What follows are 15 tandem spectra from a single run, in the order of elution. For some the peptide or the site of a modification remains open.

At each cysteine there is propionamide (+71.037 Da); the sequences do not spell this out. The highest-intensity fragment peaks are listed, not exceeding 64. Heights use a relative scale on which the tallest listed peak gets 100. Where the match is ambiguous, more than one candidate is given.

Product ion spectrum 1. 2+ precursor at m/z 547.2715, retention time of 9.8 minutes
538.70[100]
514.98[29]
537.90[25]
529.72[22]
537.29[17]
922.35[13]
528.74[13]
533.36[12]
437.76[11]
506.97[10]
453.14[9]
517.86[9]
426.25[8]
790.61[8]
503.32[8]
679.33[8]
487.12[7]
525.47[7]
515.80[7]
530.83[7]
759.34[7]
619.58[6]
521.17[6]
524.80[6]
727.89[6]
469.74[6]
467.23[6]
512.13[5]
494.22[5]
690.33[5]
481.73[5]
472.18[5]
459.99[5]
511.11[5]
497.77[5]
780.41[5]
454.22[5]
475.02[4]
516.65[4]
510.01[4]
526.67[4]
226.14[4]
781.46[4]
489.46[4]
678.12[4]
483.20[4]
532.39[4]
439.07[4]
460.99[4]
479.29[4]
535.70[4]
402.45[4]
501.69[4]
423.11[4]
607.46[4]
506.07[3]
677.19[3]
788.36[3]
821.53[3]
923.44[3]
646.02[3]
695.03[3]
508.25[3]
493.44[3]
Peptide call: not identified
Measured neutral mass: 1092.528 Da

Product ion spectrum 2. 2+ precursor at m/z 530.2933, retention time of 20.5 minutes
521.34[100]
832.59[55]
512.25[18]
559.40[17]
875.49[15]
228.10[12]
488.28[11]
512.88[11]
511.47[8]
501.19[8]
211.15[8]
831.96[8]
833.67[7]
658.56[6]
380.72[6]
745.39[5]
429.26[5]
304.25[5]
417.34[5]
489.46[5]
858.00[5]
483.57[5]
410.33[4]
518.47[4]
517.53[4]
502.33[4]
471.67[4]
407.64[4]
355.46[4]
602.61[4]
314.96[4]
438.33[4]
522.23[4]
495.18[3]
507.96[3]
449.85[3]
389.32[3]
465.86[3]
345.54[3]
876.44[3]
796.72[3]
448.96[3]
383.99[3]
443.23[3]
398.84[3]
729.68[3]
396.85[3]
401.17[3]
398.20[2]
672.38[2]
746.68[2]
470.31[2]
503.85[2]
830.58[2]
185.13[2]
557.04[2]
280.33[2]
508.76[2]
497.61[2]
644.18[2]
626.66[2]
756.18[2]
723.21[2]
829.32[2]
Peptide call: VQSSVAAIER
How sure: very high
Modifications: none
Intensity explained: 55%
Bonds covered: 7 of 9
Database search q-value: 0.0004
From protein: V-type ATP synthase subunit E (CPZ25_003365, A0A4P9C4W3)
Measured neutral mass: 1058.572 Da
Stretches of unproven order: V1-Q2, E9-R10
Marked peaks: 211.15 [b(2)-NH3] | 228.10 [b(2)] | 304.25 [y(2)] | 417.34 [y(3)] | 470.31 [y(4)-H2O] | 488.28 [y(4)] | 489.46 [y(4) M+1] | 501.19 [b(5)] | 521.34 [precursor-H2O(2+)] | 559.40 [y(5)] | 658.56 [y(6)] | 745.39 [y(7)] | 832.59 [y(8)] | 833.67 [y(8) M+1]

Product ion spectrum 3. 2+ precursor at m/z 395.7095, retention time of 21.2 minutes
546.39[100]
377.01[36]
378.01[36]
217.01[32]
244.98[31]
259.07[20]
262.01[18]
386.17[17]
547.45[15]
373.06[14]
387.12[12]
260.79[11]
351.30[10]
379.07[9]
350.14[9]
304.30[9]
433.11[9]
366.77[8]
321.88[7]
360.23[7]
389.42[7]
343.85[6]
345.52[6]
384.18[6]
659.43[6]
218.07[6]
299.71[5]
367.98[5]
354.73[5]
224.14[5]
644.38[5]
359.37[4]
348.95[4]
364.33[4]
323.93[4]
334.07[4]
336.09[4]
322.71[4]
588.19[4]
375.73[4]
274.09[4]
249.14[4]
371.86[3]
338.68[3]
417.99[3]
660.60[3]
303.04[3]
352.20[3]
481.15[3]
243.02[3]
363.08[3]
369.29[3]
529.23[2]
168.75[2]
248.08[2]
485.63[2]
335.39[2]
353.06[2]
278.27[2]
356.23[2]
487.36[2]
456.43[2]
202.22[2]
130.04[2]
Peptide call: no confident match
Measured neutral mass: 789.404 Da

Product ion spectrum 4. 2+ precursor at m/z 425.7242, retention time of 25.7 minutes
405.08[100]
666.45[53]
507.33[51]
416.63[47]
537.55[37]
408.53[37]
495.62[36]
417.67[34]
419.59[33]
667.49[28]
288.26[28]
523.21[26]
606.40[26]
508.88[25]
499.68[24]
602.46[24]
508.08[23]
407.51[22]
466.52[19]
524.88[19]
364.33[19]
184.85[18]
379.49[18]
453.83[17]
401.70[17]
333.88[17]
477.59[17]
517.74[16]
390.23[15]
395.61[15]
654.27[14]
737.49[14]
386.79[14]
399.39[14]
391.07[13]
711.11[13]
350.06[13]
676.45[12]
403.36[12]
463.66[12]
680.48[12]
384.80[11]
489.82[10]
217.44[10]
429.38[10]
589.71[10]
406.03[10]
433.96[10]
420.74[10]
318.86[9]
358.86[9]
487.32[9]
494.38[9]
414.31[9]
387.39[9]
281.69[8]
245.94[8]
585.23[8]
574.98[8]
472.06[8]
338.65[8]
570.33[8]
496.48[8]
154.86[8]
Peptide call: ALEASGFR
How sure: moderate
Measured neutral mass: 849.434 Da
Marked peaks: 379.49 [y(3)] | 416.63 [precursor-H2O(2+)] | 466.52 [y(4)] | 537.55 [y(5)] | 666.45 [y(6)] | 667.49 [y(6) M+1] | 676.45 [b(7)]

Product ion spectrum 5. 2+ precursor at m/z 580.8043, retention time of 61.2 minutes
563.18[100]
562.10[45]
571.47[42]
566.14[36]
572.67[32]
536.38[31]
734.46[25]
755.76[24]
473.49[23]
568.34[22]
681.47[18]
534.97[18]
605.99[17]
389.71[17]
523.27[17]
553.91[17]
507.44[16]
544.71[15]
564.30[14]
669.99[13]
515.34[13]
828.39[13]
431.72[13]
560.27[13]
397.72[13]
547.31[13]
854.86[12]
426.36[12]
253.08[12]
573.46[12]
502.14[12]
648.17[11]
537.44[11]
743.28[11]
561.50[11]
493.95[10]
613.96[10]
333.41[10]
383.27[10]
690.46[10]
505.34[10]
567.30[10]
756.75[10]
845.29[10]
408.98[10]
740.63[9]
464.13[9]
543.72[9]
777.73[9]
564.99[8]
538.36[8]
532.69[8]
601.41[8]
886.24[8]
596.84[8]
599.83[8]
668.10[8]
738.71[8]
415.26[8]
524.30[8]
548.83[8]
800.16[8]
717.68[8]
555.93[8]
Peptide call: ELALQMAADAK
How sure: high
Modifications: none
Intensity explained: 9%
Bonds covered: 2 of 10
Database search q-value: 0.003
From protein: phosphoenolpyruvate--glycerone phosphotransferase (CPZ25_007830, A0A4P9C6W5)
Measured neutral mass: 1159.594 Da
Stretches of unproven order: E1-L4, Q5-A8, D9-K11
Marked peaks: 415.26 [y(8)-H2O(2+)] | 571.47 [precursor-H2O(2+)] | 734.46 [y(7)] | 828.39 [b(8)]

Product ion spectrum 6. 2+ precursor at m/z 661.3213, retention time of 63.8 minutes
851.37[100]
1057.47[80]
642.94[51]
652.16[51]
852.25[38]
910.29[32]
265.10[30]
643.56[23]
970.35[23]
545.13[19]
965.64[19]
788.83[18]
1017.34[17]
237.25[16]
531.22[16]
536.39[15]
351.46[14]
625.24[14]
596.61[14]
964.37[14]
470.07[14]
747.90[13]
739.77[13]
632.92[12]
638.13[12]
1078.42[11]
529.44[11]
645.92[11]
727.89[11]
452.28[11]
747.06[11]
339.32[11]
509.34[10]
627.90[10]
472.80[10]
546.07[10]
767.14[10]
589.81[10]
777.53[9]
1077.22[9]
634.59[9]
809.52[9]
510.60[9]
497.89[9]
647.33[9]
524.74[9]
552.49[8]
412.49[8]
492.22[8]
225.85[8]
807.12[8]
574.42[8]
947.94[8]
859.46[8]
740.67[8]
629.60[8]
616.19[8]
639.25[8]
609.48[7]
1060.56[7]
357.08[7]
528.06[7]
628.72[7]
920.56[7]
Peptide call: TYFYTDEGVVK
How sure: moderate
Could also be: ENLLGEEGQGFK with an M+1 precursor (very low)
Measured neutral mass: 1320.628 Da
Marked peaks for the leading candidate: 237.25 [a(2)] | 265.10 [b(2)] | 529.44 [y(9)(2+)] | 531.22 [y(5)] | 652.16 [precursor-H2O(2+)] | 910.29 [y(8)] | 920.56 [b(7)] | 1057.47 [y(9)]

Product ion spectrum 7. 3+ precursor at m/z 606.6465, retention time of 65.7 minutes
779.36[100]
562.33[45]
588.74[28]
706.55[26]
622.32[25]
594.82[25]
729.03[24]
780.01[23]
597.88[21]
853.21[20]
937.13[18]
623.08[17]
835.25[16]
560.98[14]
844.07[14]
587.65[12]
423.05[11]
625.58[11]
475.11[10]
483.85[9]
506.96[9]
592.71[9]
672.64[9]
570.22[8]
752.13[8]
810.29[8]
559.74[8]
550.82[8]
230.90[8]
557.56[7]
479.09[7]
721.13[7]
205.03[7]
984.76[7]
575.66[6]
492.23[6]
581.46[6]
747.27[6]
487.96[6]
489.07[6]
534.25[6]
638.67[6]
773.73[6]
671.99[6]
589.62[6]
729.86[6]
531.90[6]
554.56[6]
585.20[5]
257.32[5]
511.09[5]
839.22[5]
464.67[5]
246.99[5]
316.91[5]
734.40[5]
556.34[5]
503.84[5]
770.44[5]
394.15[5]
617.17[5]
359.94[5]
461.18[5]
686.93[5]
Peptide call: METNVPGVYAAGDLRPK
How sure: very low
Measured neutral mass: 1816.918 Da
Marked peaks: 531.90 [b(10)(2+)] | 622.32 [y(12)(2+)] | 671.99 [y(13)(2+)] | 729.03 [y(14)(2+)] | 779.36 [y(15)(2+)] | 844.07 [y(16)(2+)]

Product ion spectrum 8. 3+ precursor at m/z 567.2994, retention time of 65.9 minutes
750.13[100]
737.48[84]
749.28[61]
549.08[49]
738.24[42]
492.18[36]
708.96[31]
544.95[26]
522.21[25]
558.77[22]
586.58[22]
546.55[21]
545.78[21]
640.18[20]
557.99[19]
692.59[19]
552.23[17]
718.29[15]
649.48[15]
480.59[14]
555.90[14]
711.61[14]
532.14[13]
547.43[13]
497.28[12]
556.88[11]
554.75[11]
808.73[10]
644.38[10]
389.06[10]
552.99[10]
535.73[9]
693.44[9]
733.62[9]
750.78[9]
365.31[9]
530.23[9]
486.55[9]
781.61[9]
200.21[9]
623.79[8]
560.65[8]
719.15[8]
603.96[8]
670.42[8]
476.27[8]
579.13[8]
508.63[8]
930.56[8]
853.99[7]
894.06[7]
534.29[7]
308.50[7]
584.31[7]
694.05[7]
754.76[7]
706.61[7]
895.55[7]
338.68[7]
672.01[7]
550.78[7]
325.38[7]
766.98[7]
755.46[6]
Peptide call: LIGHGDIVSDFADGKR
How sure: moderate
Measured neutral mass: 1698.876 Da
Marked peaks: 492.18 [y(14)(3+)] | 554.75 [y(10)(2+)] | 640.18 [y(12)(2+)] | 708.96 [y(13)(2+)] | 737.48 [y(14)(2+)] | 895.55 [y(8)]

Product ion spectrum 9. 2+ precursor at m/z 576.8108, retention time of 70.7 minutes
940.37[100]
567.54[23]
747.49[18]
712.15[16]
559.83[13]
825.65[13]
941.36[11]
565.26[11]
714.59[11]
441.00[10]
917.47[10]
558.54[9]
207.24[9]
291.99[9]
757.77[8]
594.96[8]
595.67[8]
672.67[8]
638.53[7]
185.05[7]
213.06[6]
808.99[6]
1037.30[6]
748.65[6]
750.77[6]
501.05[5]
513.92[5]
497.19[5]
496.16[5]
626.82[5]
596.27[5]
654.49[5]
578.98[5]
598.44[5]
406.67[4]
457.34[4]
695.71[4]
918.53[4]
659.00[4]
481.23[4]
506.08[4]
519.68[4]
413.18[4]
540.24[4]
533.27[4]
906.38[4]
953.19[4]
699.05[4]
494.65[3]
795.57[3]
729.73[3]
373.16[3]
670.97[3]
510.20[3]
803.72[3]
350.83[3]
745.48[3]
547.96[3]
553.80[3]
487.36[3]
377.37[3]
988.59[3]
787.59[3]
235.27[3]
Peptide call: IVDIDSYVTK
How sure: high
Modifications: none
Intensity explained: 39%
Bonds covered: 4 of 9
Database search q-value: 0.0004
From protein: Electron transport complex protein RnfC (CPZ25_010660, A0A4P9C8F2)
Measured neutral mass: 1151.607 Da
Stretches of unproven order: I1-V2, D5-S6, Y7-K10
Marked peaks: 185.05 [a(2)] | 213.06 [b(2)] | 441.00 [b(4)] | 510.20 [y(4)] | 567.54 [precursor-H2O(2+)] | 712.15 [y(6)] | 825.65 [y(7)] | 940.37 [y(8)] | 941.36 [y(8) M+1]

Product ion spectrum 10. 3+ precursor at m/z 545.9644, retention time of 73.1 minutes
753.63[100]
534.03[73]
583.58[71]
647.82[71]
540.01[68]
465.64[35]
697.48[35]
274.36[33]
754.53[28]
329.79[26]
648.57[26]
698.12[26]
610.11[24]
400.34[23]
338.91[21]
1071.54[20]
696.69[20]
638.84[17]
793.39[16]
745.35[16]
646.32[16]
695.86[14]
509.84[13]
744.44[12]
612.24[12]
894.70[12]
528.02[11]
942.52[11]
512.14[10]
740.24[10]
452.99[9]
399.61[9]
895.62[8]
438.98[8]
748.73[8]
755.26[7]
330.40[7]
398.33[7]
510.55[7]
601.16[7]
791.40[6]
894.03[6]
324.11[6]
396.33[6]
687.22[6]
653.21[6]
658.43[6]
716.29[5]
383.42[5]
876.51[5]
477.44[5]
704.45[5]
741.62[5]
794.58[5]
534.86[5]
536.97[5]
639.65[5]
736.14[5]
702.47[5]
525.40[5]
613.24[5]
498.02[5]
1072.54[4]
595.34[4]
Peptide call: EIVEFKVDEFPRK
How sure: very high
Modifications: none
Intensity explained: 50%
Bonds covered: 9 of 12
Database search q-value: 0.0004
From protein: Acetyl-CoA acetyltransferase (CPZ25_015195, A0A4V1GMA6)
Measured neutral mass: 1634.871 Da
Stretches of unproven order: K6-V7, P11-K13
Marked peaks: 274.36 [y(4)(2+)] | 324.11 [b(3)-H2O] | 338.91 [y(5)(2+)] | 396.33 [y(6)(2+)] | 400.34 [y(3)] | 465.64 [y(11)(3+)] | 509.84 [y(8)(2+)] | 540.01 [precursor-H2O(3+)] | 583.58 [y(9)(2+)] | 638.84 [y(10)-H2O(2+)] | 647.82 [y(10)(2+)] | 697.48 [y(11)(2+)] | 753.63 [y(12)(2+)] | 791.40 [y(6)] | 942.52 [b(8)-H2O] | 1071.54 [b(9)-H2O]

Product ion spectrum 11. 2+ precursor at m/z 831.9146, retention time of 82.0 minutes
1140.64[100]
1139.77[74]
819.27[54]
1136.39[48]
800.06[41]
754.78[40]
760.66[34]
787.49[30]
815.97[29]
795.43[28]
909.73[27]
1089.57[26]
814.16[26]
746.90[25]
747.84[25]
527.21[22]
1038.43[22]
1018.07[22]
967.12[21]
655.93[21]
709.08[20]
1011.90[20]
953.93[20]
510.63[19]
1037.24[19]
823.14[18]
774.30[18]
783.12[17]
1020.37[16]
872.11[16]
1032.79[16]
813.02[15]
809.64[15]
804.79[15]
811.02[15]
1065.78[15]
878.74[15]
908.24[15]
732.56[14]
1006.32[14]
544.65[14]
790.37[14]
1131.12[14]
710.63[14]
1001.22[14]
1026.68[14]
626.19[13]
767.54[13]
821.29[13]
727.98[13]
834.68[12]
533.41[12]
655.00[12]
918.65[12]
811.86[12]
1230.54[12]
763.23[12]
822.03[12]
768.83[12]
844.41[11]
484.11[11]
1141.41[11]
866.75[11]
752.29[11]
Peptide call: VAAEGVVESYIHM[Oxidation]GGK
How sure: high
Modifications: oxidation on M13
Intensity explained: 12%
Bonds covered: 5 of 15
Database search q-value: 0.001
From protein: Elongation factor Ts (tsf, A0A2A5TA19)
Measured neutral mass: 1661.815 Da
Stretches of unproven order: V1-A2, A3-V6, Y10-K16
Marked peaks: 527.21 [b(6)] | 626.19 [b(7)] | 746.90 [y(14)(2+)] | 821.29 [y(7)] | 908.24 [y(8)] | 1037.24 [y(9)] | 1136.39 [y(10)]

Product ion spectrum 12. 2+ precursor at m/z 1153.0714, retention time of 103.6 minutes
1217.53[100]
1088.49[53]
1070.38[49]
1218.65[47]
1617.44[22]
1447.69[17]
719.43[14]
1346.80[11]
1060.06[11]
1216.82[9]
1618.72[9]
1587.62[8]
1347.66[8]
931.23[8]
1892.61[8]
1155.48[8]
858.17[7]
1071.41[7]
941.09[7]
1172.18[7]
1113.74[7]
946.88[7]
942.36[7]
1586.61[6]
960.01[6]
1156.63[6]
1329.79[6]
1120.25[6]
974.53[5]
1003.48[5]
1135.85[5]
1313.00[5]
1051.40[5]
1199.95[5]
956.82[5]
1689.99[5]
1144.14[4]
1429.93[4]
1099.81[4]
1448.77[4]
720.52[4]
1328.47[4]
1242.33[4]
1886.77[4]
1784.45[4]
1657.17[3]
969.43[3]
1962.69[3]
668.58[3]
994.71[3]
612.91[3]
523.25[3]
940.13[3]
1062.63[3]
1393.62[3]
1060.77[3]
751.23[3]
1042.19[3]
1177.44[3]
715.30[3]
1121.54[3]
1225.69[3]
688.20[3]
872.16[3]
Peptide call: GELLGAFGLTEPGAGTDASGQQTK
How sure: high
Modifications: none
Intensity explained: 66%
Bonds covered: 8 of 23
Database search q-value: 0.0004
From protein: Acyl-CoA dehydrogenase (CPZ25_015210, A0A4P9CAK9)
Measured neutral mass: 2304.128 Da
Stretches of unproven order: G1-E2, G5-F7, G8-L9, P12-D17, A18-K24
Marked peaks: 523.25 [b(6)-H2O] | 688.20 [b(7)] | 719.43 [y(7)] | 720.52 [y(7) M+1] | 931.23 [a(10)] | 946.88 [y(20)(2+)] | 974.53 [y(10)-H2O] | 1003.48 [y(21)(2+)] | 1060.06 [y(22)(2+)] | 1070.38 [b(11)-H2O] | 1071.41 [b(11)-H2O M+1] | 1088.49 [b(11)] | 1144.14 [precursor-H2O(2+)] | 1217.53 [y(13)] | 1218.65 [y(13) M+1] | 1328.47 [y(14)-H2O] | 1346.80 [y(14)] | 1347.66 [y(14) M+1] | 1447.69 [y(15)] | 1448.77 [y(15) M+1] | 1586.61 [b(17)] | 1617.44 [y(17)]

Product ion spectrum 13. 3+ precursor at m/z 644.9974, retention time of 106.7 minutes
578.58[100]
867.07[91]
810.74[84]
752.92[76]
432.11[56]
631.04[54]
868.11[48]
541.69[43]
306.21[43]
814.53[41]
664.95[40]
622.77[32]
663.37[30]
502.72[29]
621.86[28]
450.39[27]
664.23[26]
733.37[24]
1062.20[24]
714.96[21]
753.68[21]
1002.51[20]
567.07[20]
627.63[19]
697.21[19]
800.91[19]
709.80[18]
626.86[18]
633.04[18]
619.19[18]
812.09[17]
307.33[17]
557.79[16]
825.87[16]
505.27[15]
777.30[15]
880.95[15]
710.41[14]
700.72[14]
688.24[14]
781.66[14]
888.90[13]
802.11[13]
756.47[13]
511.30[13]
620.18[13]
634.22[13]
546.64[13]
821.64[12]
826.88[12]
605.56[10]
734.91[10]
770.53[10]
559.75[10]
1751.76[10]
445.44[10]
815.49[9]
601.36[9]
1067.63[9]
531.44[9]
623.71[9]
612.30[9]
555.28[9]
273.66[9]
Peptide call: SILDSINKAEERAAEMR
How sure: very high
Modifications: none
Intensity explained: 35%
Bonds covered: 7 of 16
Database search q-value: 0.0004
From protein: ATPase (CPZ25_003350, A0A4P9C534)
Measured neutral mass: 1931.970 Da
Stretches of unproven order: S1-I2, I6-E10, R12-E15, M16-R17
Marked peaks: 306.21 [y(2)] | 432.11 [y(7)(2+)] | 578.58 [y(15)(3+)] | 709.80 [y(12)(2+)] | 733.37 [y(6)] | 752.92 [y(13)(2+)] | 810.74 [y(14)(2+)] | 814.53 [b(15)(2+)] | 867.07 [y(15)(2+)]

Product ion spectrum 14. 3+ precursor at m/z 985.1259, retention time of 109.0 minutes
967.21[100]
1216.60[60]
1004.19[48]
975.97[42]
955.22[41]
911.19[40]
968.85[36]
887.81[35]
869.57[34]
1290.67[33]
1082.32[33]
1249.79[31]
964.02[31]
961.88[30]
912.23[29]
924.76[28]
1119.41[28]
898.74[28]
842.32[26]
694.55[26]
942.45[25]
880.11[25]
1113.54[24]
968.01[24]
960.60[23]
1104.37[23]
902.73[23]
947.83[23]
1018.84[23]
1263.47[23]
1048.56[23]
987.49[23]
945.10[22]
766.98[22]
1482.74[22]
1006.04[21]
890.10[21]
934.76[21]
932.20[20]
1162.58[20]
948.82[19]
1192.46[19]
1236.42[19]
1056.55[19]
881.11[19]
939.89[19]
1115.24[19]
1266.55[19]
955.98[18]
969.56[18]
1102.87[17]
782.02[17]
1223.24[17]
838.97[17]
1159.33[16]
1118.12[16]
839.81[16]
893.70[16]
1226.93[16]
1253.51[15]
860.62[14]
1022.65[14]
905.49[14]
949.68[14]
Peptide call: QVSVSTSMEKDESDTITPILNWDDDK
How sure: very low
Measured neutral mass: 2952.356 Da
Marked peaks: 869.57 [b(16)(2+)] | 905.49 [y(7)] | 911.19 [b(17)-H2O(2+)] | 968.85 [b(18)(2+)] | 1192.46 [b(11)] | 1216.60 [y(10)] | 1226.93 [y(21)(2+)]

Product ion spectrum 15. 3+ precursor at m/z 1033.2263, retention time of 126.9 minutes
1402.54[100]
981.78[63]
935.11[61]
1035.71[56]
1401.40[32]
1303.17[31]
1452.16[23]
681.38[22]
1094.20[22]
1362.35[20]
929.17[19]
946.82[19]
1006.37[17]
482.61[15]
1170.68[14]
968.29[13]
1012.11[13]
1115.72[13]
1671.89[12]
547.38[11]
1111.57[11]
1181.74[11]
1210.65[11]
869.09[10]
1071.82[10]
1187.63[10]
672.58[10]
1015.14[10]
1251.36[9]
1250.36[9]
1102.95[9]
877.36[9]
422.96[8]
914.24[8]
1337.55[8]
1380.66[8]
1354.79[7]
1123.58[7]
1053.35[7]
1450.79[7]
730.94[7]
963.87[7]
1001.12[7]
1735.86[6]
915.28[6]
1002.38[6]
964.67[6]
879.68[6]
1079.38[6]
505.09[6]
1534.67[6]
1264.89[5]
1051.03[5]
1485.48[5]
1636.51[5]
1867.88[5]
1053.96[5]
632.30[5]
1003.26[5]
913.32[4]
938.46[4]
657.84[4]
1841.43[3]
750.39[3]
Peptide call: VPVPTGSLTQLVAVVEGTVTADQVNEAM[Oxidation]KK
How sure: high
Modifications: oxidation on M28
Intensity explained: 22%
Bonds covered: 8 of 29
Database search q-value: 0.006
From protein: Glyceraldehyde-3-phosphate dehydrogenase (gap, A0A4P9CD46)
Measured neutral mass: 3096.657 Da
Stretches of unproven order: V1-P2, P4-L11, V12-V14, V15-G17, T18-V19, T20-D22, Q23-V24, N25-K30
Marked peaks: 482.61 [y(8)(2+)] | 547.38 [b(11)(2+)] | 935.11 [y(27)(3+)] | 968.29 [y(28)(3+)] | 1181.74 [b(24)(2+)] | 1250.36 [y(11)] | 1303.17 [b(26)(2+) or y(25)(2+)] | 1401.40 [y(27)(2+)] | 1450.79 [y(13)] | 1735.86 [y(16)]

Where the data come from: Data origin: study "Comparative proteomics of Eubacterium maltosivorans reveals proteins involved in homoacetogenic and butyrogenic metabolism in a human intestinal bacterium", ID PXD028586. Sample from Eubacterium maltosivorans. Eubacterium maltosivorans, a human intestinal acetogen, was grown on lactate plus acetate, on H2/CO2, or on glucose to find proteins involved in lactate use and in the Wood-Ljungdahl pathway. Cell proteomes from each growth condition (three biological replicates each) were compared. Experimental condition: material: cells; time: late exponential phase. The peptides result from digestion with trypsin. Precursors were fragmented using CID; instrument: LTQ Orbitrap. Expect fragment mass errors of up to 0.5 m/z.